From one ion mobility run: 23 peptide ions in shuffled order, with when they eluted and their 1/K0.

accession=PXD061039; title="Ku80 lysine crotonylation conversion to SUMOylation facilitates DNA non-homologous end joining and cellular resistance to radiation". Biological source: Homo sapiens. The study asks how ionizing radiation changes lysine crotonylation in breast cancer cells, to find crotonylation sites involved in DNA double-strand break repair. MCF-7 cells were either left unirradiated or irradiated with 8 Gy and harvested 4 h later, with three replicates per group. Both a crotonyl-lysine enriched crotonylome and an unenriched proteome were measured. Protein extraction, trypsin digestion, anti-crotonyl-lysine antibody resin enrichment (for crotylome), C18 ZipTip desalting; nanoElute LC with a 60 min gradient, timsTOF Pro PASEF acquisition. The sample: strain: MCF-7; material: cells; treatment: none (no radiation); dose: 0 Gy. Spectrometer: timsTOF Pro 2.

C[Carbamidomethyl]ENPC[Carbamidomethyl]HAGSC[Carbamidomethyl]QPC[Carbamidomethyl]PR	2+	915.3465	5.3	1.079
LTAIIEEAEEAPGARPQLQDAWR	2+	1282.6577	55.4	1.353
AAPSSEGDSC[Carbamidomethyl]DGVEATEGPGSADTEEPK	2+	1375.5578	17.1	1.276
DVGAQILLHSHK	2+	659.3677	17.5	1.026
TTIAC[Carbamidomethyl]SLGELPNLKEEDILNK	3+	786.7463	60.6	0.934
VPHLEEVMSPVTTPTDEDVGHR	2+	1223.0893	37.6	1.297
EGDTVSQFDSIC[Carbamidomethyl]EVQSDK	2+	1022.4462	37.5	1.169
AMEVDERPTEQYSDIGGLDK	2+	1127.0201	33.8	1.249
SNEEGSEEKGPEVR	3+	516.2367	3.1	0.791
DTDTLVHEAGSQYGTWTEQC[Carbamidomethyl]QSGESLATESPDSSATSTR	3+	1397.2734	49.9	1.140
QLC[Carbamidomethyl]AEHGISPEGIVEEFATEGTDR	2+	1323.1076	68.2	1.344
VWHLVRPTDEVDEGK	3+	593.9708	23.4	0.896
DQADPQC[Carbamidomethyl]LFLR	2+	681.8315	44.5	0.966
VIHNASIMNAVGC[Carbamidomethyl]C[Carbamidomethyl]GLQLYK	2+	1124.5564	48.8	1.264
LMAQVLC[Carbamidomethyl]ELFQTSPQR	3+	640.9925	78.2	0.893
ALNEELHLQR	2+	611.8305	17.1	0.958
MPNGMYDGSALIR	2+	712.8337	39.1	1.013
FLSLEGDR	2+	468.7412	26.1	0.864
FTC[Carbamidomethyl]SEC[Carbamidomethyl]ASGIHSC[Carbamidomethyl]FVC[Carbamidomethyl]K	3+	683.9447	22.0	0.878
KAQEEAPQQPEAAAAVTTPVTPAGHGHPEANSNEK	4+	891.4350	15.0	1.069
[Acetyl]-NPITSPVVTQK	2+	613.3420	24.8	0.934
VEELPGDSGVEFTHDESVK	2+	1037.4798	32.0	1.225
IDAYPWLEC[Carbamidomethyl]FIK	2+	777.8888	79.9	1.041